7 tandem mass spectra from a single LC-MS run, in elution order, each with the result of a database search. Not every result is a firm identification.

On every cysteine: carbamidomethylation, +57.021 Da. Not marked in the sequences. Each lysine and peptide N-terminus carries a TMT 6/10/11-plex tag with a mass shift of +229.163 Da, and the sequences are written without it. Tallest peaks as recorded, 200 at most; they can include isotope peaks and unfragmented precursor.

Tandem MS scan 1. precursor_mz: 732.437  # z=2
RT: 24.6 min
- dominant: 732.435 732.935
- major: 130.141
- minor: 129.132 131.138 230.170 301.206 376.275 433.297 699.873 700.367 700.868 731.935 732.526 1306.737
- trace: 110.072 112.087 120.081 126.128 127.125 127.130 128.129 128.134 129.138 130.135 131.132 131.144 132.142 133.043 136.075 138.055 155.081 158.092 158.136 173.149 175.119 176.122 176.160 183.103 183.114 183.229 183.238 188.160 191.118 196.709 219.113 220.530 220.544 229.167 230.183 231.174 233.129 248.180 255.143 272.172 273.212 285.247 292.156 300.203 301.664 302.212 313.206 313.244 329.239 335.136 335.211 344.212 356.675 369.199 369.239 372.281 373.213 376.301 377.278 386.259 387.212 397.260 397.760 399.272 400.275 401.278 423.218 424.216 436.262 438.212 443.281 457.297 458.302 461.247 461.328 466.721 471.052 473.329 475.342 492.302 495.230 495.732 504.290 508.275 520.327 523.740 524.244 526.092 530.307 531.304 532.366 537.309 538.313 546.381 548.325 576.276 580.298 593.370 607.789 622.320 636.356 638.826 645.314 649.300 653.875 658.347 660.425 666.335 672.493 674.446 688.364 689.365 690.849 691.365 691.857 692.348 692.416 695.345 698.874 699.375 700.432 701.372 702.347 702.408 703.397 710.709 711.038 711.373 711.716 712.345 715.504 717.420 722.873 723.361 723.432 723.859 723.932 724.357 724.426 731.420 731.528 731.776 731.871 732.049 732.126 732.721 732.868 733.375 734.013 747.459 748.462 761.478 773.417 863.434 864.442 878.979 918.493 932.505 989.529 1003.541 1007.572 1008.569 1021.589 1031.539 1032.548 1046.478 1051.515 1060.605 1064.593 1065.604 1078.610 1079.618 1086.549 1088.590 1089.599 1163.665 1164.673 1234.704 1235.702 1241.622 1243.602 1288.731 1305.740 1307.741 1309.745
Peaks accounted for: 126.128: reporter ion, 127.125: reporter ion, 127.130: reporter ion, 128.129: reporter ion, 128.134: reporter ion, 129.132: reporter ion, 129.138: reporter ion, 130.135: reporter ion, 130.141: reporter ion, 131.132: reporter ion, 131.138: reporter ion, 131.144: reporter ion, 132.142: reporter ion 13C, 136.075: immonium Y, 230.170: whole tag, 231.174: whole tag 13C, 273.212: a1, 301.206: b1, 302.212: b1 13C, 372.281: a2, 376.275: y1, 377.278: y1 13C, 400.275: b2, 401.278: b2 13C, 457.297: b3, 458.302: b3 13C, 475.342: y2, 504.290: y7(2+), 532.366: y3, 660.425: y4, 717.420: b5, 723.432: parent-H2O(2+), 723.932: parent-H2O(2+) 13C, 732.435: parent(2+), 747.459: y5, 748.462: y5 13C, 932.505: b7, 989.529: b8, 1007.572: y7, 1008.569: y7 13C, 1060.605: a9, 1064.593: y8, 1065.604: y8 13C, 1088.590: b9, 1089.599: b9 13C, 1163.665: y9, 1164.673: y9 13C
Best candidate: AVGPYSQGVK (75%)

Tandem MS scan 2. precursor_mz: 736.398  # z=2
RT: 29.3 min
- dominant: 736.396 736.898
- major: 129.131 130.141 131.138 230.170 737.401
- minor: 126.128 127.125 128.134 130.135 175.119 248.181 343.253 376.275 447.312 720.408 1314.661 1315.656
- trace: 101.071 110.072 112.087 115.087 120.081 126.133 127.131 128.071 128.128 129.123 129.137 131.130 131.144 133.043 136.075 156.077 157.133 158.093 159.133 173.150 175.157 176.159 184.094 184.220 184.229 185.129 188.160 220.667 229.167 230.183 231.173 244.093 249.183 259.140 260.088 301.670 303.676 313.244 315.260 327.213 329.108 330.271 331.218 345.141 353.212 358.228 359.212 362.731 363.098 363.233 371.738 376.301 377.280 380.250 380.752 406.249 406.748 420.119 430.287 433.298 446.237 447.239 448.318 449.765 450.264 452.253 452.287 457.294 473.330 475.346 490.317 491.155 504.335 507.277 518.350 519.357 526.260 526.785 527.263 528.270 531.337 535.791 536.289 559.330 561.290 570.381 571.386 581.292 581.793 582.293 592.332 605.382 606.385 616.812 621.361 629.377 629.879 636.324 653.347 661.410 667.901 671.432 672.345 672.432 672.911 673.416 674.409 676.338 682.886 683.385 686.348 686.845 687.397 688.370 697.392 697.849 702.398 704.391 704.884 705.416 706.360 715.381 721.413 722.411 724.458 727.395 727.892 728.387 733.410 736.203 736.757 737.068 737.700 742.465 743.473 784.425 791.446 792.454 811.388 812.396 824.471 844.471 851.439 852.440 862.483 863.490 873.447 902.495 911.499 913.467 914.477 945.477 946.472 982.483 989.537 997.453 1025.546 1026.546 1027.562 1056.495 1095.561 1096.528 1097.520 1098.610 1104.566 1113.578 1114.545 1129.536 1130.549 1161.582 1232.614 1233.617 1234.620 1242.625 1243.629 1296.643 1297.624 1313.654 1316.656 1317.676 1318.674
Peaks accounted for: 126.128: reporter ion, 126.133: reporter ion, 127.125: reporter ion, 127.131: reporter ion, 128.128: reporter ion, 128.134: reporter ion, 129.131: reporter ion, 129.137: reporter ion, 130.135: reporter ion, 130.141: reporter ion, 131.138: reporter ion, 131.144: reporter ion, 136.075: immonium Y, 230.170: whole tag, 231.173: whole tag 13C, 315.260: a1, 343.253: b1, 376.275: y1, 377.280: y1 13C, 430.287: b2, 490.317: y2, 531.337: a3, 559.330: b3, 621.361: y3, 688.370: b4, 727.395: parent-H2O(2+), 727.892: parent-H2O(2+) 13C, 728.387: parent-H2O(2+) 13C2, 736.396: parent(2+), 736.898: parent(2+) 13C, 737.401: parent(2+) 13C2, 784.425: y4, 851.439: b5, 852.440: b5 13C, 913.467: y5, 982.483: b6, 1096.528: b7, 1129.536: y7, 1130.549: y7 13C
Best candidate: LSEEYMNK (99%)

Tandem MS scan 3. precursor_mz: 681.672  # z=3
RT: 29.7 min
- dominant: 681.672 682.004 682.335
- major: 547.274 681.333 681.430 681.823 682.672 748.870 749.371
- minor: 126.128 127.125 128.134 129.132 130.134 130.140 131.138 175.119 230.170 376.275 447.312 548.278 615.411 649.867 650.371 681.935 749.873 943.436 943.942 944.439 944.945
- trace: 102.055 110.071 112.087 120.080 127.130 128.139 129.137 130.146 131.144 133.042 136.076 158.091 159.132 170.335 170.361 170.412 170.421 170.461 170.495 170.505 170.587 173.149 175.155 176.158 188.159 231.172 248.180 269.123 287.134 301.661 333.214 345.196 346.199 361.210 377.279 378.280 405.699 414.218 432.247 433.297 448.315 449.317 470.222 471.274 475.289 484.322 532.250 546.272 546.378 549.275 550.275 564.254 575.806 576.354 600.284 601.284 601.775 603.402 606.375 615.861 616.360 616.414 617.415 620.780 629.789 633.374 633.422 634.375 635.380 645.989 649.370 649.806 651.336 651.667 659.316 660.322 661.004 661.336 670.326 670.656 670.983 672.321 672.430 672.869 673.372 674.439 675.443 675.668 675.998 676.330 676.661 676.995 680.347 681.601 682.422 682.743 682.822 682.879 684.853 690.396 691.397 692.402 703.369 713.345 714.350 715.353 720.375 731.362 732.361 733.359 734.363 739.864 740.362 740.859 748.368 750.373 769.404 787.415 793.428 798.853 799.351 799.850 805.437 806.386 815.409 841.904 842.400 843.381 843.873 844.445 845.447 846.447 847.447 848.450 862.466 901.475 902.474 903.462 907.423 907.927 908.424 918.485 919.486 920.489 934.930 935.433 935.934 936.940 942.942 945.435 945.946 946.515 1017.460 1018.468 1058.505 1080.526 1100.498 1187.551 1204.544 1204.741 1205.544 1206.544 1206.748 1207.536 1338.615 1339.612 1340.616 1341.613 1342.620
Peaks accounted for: none
Best candidate: not identified

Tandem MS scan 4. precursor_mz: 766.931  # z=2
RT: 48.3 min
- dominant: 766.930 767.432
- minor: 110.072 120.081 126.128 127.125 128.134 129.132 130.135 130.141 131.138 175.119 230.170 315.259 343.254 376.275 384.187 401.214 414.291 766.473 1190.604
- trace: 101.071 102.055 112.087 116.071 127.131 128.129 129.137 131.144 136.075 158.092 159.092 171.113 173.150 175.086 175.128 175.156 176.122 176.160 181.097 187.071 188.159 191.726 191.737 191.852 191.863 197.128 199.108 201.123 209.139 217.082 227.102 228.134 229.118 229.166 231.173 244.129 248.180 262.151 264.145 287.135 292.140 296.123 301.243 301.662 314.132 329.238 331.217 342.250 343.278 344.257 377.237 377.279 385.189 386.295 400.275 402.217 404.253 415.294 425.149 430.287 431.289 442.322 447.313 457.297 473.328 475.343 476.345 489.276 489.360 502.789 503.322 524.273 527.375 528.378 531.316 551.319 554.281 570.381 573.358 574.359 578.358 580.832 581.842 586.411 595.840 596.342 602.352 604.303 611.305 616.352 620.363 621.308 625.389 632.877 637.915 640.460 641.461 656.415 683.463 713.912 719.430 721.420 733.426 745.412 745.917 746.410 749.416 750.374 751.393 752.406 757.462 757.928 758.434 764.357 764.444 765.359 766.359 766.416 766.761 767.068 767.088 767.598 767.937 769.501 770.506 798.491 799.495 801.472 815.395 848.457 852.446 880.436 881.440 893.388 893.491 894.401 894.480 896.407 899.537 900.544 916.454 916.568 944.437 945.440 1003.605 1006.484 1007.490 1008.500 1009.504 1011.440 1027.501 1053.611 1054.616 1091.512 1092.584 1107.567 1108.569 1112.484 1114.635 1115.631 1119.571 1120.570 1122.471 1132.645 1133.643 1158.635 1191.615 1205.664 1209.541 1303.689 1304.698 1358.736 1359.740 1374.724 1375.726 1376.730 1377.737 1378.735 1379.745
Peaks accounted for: 102.055: immonium E, 112.087: immonium R-NH3, 120.081: immonium F, 126.128: reporter ion, 127.125: reporter ion, 127.131: reporter ion, 128.129: reporter ion, 128.134: reporter ion, 129.132: reporter ion, 129.137: reporter ion, 130.135: reporter ion, 130.141: reporter ion, 131.138: reporter ion, 131.144: reporter ion, 158.092: y1-NH3, 175.119: y1, 176.122: y1 13C, 199.108: int(EP-CO), 217.082: int(SE), 227.102: int(EP), 230.170: whole tag, 231.173: whole tag 13C, 287.135: y2-NH3, 296.123: int(SEP-H2O), 314.132: int(SEP), 315.259: a1, 343.254: b1, 344.257: b1 13C, 384.187: y3-NH3, 385.189: y3-NH3 13C, 386.295: a2, 401.214: y3, 402.217: y3 13C, 414.291: b2, 415.294: b2 13C, 527.375: b3, 528.378: b3 13C, 640.460: b4, 641.461: b4 13C, 757.928: parent-H2O(2+), 758.434: parent-H2O(2+) 13C, 764.357: y6, 765.359: y6 13C, 766.930: parent(2+), 767.432: parent(2+) 13C, 767.937: parent(2+) 13C2, 769.501: b5, 770.506: b5 13C, 916.568: b6, 1003.605: b7, 1006.484: y8, 1007.490: y8 13C, 1114.635: b8-H2O, 1115.631: b8-H2O 13C, 1119.571: y9, 1120.570: y9 13C, 1132.645: b8, 1133.643: b8 13C, 1190.604: y10, 1191.615: y10 13C, 1358.736: b10, 1359.740: b10 13C
Best candidate: IALIEFSEPER (99%)

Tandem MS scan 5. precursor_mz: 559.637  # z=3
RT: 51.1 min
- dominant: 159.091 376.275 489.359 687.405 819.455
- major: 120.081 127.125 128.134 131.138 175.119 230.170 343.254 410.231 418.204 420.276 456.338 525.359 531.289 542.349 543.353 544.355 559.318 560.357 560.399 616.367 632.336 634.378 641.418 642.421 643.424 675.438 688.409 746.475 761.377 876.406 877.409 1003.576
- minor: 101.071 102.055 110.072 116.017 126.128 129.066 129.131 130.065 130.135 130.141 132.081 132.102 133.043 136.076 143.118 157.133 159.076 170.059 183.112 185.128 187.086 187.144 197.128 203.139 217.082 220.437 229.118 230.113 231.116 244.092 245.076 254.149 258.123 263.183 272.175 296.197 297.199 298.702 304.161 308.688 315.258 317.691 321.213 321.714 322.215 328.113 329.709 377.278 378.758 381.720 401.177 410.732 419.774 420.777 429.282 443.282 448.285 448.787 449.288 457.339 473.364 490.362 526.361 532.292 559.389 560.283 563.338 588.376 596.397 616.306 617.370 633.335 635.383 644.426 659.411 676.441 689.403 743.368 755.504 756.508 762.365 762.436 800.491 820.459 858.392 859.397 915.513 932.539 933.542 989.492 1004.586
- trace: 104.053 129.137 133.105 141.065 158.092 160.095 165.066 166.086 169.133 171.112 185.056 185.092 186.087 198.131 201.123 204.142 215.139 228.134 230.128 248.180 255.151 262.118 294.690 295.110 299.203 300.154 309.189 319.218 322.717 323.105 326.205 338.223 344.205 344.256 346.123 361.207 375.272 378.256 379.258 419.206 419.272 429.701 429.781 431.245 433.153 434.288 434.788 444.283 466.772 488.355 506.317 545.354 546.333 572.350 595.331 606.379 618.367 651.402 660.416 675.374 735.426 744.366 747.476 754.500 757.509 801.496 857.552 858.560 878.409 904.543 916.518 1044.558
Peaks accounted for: 102.055: immonium E, 126.128: reporter ion, 127.125: reporter ion, 128.134: reporter ion, 129.131: reporter ion, 129.137: reporter ion, 130.135: reporter ion, 130.141: reporter ion, 131.138: reporter ion, 133.043: immonium C(cam), 158.092: y1-NH3, 175.119: y1, 230.170: whole tag, 300.154: int(ALD), 304.161: y2, 315.258: a1, 328.113: int(DET-H2O), 343.254: b1, 344.256: b1 13C, 346.123: int(DET), 401.177: y3-NH3, 418.204: y3, 419.206: y3 13C, 429.701: y7-H2O(2+), 456.338: b2, 457.339: b2 13C, 531.289: y4, 532.292: y4 13C, 588.376: a3, 616.367: b3, 617.370: b3 13C, 632.336: y5, 633.335: y5 13C, 659.411: a4, 660.416: a4 13C, 687.405: b4, 688.409: b4 13C, 743.368: y6-H2O, 744.366: y6-H2O 13C, 761.377: y6, 800.491: b5, 801.496: b5 13C, 858.392: y7-H2O, 859.397: y7-H2O 13C, 876.406: y7, 877.409: y7 13C, 878.409: y7 13C2, 915.513: b6, 916.518: b6 13C, 989.492: y8, 1044.558: b7
Best candidate: LLCALDETLNER as its M+1 isotope (99%)

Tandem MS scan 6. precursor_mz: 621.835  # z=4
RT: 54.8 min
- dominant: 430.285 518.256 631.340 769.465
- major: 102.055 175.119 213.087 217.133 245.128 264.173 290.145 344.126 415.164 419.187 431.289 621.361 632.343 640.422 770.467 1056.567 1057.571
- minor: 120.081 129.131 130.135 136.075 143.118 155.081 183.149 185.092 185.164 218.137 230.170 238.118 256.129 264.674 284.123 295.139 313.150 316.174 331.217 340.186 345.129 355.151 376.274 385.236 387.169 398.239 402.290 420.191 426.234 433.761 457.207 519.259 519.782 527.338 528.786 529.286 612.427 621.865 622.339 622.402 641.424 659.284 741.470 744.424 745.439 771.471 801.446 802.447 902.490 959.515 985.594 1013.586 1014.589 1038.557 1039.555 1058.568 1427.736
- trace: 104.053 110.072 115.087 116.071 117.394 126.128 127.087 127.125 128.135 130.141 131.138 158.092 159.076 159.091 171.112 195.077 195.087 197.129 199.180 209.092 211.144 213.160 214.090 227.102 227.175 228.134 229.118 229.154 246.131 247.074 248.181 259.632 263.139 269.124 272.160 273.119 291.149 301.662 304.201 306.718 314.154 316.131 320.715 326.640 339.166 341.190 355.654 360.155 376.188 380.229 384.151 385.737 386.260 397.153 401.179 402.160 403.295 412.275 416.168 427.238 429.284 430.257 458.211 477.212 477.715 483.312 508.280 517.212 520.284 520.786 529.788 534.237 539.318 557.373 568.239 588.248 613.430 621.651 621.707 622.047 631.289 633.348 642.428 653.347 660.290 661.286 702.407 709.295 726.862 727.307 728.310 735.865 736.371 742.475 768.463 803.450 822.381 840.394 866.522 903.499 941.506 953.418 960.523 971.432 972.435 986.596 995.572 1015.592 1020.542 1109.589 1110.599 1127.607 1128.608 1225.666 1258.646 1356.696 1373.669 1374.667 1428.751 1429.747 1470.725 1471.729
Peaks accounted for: 102.055: immonium E, 104.053: immonium M, 120.081: immonium F, 126.128: reporter ion, 127.087: int(PG-CO), 127.125: reporter ion, 128.135: reporter ion, 129.131: reporter ion, 130.135: reporter ion, 130.141: reporter ion, 131.138: reporter ion, 143.118: int(GI-CO), 155.081: int(PG), 158.092: y1-NH3, 159.076: int(GT), 171.112: int(GI), 175.119: y1, 183.149: int(PI-CO), 185.092: int(PD-CO), 185.164: int(IV-CO), 197.129: int(VP), 199.180: int(II-CO), 209.092: int(EP-H2O), 211.144: int(PI), 213.087: int(PD), 213.160: int(IV), 214.090: int(PD) 13C, 217.133: int(PF-CO), 218.137: int(PF-CO) 13C, 227.102: int(EP), 227.175: int(II), 229.118: int(VE), 230.170: whole tag, 238.118: int(PGT-H2O), 245.128: int(PF), 246.131: int(PF) 13C, 247.074: int(DM), 256.129: int(PGT), 259.632: y4(2+), 272.160: int(TGI), 273.119: y2-NH3, 290.145: y2, 291.149: y2 13C, 313.150: int(PGTG), 314.154: int(PGTG) 13C, 316.174: y5(2+), 331.217: b1, 340.186: int(PIE), 341.190: int(PIE) 13C, 344.126: int(PDM), 345.129: int(PDM) 13C, 360.155: int(FPD), 401.179: y3-H2O, 402.160: y3-NH3, 402.290: a2, 403.295: a2 13C, 412.275: b2-H2O, 415.164: int(PDMA), 416.168: int(PDMA) 13C, 419.187: y3, 420.191: y3 13C, 426.234: int(PGTGI), 427.238: int(PGTGI) 13C, 430.285: b2, 431.289: b2 13C, 457.207: int(PFPD), 458.211: int(PFPD) 13C, 518.256: y4, 519.259: y4 13C, 519.782: y10-H2O(2+), 520.284: y10-H2O(2+) 13C, 520.786: y10-H2O(2+) 13C2, 527.338: b3, 528.786: y10(2+), 529.286: y10(2+) 13C, 529.788: y10(2+) 13C2, 539.318: int(PGTGII), 588.248: int(PFPDM), 612.427: a4, 613.430: a4 13C, 631.340: y5, 632.343: y5 13C, 633.348: y5 13C2, 640.422: b4, 641.424: b4 13C, 642.428: b4 13C2, 659.284: int(PFPDMA), 660.290: int(PFPDMA) 13C, 726.862: y14-H2O(2+), 735.865: y14(2+), 736.371: y14(2+) 13C, 741.470: a5, 742.475: a5 13C, 744.424: y6, 769.465: b5, 770.467: b5 13C, 771.471: b5 13C2, 801.446: y7, 802.447: y7 13C, 803.450: y7 13C2, 866.522: b6, 902.490: y8, 903.499: y8 13C, 941.506: y9-H2O, 959.515: y9, 960.523: y9 13C, 985.594: a7, 986.596: a7 13C, 995.572: b7-H2O, 1013.586: b7, 1014.589: b7 13C, 1015.592: b7 13C2, 1038.557: y10-H2O, 1039.555: y10-H2O 13C, 1056.567: y10, 1057.571: y10 13C, 1058.568: y10 13C2, 1109.589: y11-H2O, 1110.599: y11-H2O 13C, 1127.607: y11, 1128.608: y11 13C, 1225.666: b9, 1258.646: y12, 1356.696: b10, 1373.669: y13, 1374.667: y13 13C, 1427.736: b11, 1428.751: b11 13C, 1429.747: b11 13C2, 1470.725: y14, 1471.729: y14 13C
Best candidate: TVPIEPFPDMAPGTGIIVEDR as its M+1 isotope (99%)

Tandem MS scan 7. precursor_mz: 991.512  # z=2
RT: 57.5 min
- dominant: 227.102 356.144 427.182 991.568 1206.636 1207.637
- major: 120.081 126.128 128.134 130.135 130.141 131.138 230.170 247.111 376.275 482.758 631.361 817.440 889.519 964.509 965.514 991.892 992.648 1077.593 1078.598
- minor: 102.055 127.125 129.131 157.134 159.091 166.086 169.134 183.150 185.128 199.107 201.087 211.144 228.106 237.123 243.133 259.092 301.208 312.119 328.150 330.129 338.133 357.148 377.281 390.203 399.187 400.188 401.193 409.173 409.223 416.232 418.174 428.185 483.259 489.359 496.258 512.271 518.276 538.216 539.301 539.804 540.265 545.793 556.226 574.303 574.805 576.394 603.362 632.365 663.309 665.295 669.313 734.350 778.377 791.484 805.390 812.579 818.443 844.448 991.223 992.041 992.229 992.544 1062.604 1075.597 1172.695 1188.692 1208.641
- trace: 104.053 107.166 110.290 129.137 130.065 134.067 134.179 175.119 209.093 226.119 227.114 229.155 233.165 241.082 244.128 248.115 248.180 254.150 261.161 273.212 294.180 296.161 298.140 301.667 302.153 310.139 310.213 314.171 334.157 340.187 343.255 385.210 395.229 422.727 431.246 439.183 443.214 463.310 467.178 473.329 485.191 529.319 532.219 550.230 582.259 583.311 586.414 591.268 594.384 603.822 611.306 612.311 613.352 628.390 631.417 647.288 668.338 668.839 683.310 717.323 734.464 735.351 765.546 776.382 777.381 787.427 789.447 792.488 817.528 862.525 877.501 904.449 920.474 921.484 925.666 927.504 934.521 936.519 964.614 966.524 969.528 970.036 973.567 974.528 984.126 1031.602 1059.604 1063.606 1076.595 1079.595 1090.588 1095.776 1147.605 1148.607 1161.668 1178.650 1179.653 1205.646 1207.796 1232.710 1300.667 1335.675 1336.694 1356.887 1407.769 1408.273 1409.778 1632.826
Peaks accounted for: 102.055: immonium E, 120.081: immonium F, 126.128: reporter ion, 127.125: reporter ion, 128.134: reporter ion, 129.131: reporter ion, 129.137: reporter ion, 130.135: reporter ion, 130.141: reporter ion, 131.138: reporter ion, 159.091: immonium W, 166.086: y1, 230.170: whole tag, 237.123: y2, 296.161: int(EAI-H2O), 312.119: int(EEA-H2O), 314.171: int(EAI), 330.129: int(EEA), 338.133: int(EPE-H2O), 340.187: int(LEP), 356.144: int(EPE), 357.148: int(EPE) 13C, 385.210: int(EAIA), 390.203: int(FLE), 427.182: int(PEEA), 428.185: int(PEEA) 13C, 431.246: b2, 443.214: int(EEAI), 485.191: int(EPEE), 518.276: b3, 540.265: int(PEEAI), 603.362: a4, 611.306: int(PEEAIA), 612.311: int(PEEAIA) 13C, 613.352: b4-H2O, 631.361: b4, 632.365: b4 13C, 776.382: y7, 777.381: y7 13C, 789.447: a5, 817.440: b5, 818.443: b5 13C, 936.519: a6, 964.509: b6, 965.514: b6 13C, 966.524: b6 13C2, 1077.593: b7, 1078.598: b7 13C, 1079.595: b7 13C2, 1206.636: b8, 1207.637: b8 13C, 1208.641: b8 13C2
Best candidate: SNSIWFLEPEEAIAF (99%)

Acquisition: The sample derives from Oceanidesulfovibrio marinus. Recorded for this sample: run type: fraction series; strain: CS1; material: cells. Proteolysis was carried out with trypsin. Instrument = Q Exactive Plus; fragmentation = HCD.